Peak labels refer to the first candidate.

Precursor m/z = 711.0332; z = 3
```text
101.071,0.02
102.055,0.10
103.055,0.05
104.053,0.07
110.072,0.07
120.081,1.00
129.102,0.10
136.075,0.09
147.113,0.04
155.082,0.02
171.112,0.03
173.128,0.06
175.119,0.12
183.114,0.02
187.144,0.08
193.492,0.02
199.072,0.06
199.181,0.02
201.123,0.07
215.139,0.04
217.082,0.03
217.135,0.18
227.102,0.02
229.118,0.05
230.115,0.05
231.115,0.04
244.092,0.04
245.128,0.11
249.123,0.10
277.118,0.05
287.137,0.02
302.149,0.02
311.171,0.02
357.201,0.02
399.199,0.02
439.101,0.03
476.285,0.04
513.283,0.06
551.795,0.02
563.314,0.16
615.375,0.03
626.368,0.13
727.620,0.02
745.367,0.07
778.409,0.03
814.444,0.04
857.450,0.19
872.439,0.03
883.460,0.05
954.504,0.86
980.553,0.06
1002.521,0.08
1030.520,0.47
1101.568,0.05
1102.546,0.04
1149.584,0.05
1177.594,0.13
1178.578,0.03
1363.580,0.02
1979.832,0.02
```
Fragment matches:
mz,ion
175.12,y1 +R
476.29,y4 +LTS
563.31,y5 +S
857.45,y7 +FF
954.50,y8 +P
1101.57,y9 +F
513.28,b4
626.37,b5 +I
357.20,b6^2 +S
814.44,b7 +T
1030.52,b9 +SE
1177.59,b10 +F
245.13,y2-NH3
883.46,b8-H2O
1002.52,a9
1149.58,a10
173.13,internal-IS-CO
183.11,internal-IS-H2O
187.14,internal-LT-CO
199.07,internal-SE-H2O
201.12,internal-IS
215.14,internal-LT
217.08,internal-SE
244.09,internal-EN
249.12,internal-EF-CO
277.12,internal-EF
102.06,imm(E)
120.08,imm(F)
Proposed sequence: RENLISTSEFPFFSLTSR [secure]
PTMs: none
Monoisotopic mass: 2130.0746 Da
Bonds covered: 10 of 17
From protein: CCA-adding enzyme (cca, P42977)
Neutral mass: 2130.078 Da

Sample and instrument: Species sampled: Bacillus subtilis subsp. subtilis str. 168. Sample details: strain: 168. Digested with trypsin. Tandem mass spectra were obtained on Q Exactive.